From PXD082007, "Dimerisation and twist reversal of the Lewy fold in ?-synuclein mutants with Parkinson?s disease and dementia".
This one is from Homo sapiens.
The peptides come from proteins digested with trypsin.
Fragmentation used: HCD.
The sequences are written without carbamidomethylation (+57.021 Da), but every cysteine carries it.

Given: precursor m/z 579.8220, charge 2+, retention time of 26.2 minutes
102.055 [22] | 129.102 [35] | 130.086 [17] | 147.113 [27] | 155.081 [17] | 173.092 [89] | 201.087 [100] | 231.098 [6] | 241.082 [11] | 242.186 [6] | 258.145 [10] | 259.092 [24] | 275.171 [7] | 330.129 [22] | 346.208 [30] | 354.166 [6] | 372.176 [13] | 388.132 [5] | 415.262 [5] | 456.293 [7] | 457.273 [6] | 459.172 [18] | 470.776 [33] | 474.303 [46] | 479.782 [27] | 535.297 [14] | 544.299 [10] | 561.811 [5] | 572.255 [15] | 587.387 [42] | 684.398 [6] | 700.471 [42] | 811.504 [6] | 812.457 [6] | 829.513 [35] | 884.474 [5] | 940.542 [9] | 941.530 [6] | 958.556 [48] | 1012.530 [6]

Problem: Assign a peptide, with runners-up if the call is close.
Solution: AEEELIKAQK
Probability correct: 0.99

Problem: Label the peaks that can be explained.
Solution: 102.055 [imm E], 129.102 [y1-H2O], 130.086 [y1-NH3], 147.113 [y1], 173.092 [a2], 201.087 [b2], 231.098 [int(EE-CO)], 241.082 [int(EE-H2O)], 242.186 [int(IK)], 258.145 [y2-NH3], 259.092 [int(EE)], 275.171 [y2], 330.129 [b3], 346.208 [y3], 354.166 [int(EEL-H2O)], 372.176 [int(EEL)], 388.132 [int(EEE)], 415.262 [y7 2+], 456.293 [y4-H2O], 457.273 [y4-NH3], 459.172 [b4], 470.776 [y8-H2O 2+], 474.303 [y4], 479.782 [y8 2+], 535.297 [y9-H2O 2+], 544.299 [y9 2+], 572.255 [b5], 587.387 [y5], 700.471 [y6], 811.504 [y7-H2O], 829.513 [y7], 884.474 [b8], 940.542 [y8-H2O], 941.530 [y8-NH3], 958.556 [y8], 1012.530 [b9]

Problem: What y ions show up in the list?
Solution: y1, y2, y3, y4, y5, y6, y7, y8 and y9.